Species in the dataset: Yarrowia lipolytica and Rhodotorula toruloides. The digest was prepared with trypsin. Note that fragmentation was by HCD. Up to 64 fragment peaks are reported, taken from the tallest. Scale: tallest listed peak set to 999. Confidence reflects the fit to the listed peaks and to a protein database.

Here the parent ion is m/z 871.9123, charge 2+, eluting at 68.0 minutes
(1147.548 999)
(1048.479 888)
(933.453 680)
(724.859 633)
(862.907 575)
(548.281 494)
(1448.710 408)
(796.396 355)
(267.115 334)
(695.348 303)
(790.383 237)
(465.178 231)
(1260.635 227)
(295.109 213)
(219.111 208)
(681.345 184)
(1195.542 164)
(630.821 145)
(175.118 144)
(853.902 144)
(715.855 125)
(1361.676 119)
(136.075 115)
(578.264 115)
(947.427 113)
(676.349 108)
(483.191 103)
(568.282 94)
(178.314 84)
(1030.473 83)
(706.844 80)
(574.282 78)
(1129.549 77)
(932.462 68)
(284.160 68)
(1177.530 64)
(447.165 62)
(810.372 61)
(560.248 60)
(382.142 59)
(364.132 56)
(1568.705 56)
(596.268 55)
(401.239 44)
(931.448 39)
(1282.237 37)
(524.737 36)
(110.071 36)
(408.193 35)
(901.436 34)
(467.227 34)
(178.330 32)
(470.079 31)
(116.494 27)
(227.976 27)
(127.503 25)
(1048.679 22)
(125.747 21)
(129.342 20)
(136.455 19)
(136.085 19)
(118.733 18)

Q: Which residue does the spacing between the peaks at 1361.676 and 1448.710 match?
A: Observed 87.034, residue mass 87.032, matched to serine (S).

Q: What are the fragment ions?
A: y1 +R (175.118), y4 +PFE (548.281), y6 +TF (796.396), y7 +H (933.453), y7^2 (467.227), y9 +VD (1147.548), y9^2 (574.282), y10 +I (1260.635), y10^2 (630.821), y11 +T (1361.676), y11^2 (681.345), y12 +S (1448.710), y12^2 (724.859), y13^2 +M (790.383), b2 +YM (295.109), b3 +S (382.142), b4 +T (483.191), b5 +I (596.268), b6 +V (695.348), b7 +D (810.372), b8 +H (947.427), b9 +T (1048.479), b9^2 (524.737), b10 +F (1195.542), b13 +PFE (1568.705), y9-18 (1129.549), y12-18^2 (715.855), b3-18 (364.132), b4-18 (465.178), b5-18 (578.264), b9-18 (1030.473), b10-18 (1177.530), a2 (267.115), a5 (568.282), p-18^2 (862.907), internal STIV (401.239), imm H (110.071), imm Y (136.075)

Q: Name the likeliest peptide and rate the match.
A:
1. YMSTIVDHTFPFER (prob. 99%)

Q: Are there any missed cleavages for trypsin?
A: No missed cleavages.

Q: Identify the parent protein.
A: FGENESH: predicted gene_16.167 protein (FGENESH: predicted gene_16.167, A0A0K3CS11, Rhodotorula toruloides), residues 1266 to 1279; number of other genes with the same peptide: 4.

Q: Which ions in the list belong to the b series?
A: b2, b3, b4, b5, b6, b7, b8, b9, b10 and b13.

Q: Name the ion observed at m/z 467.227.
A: m/z 467.227 is assigned as y7^2, that is, the last 7 residues (HTFPFER), charge 2+.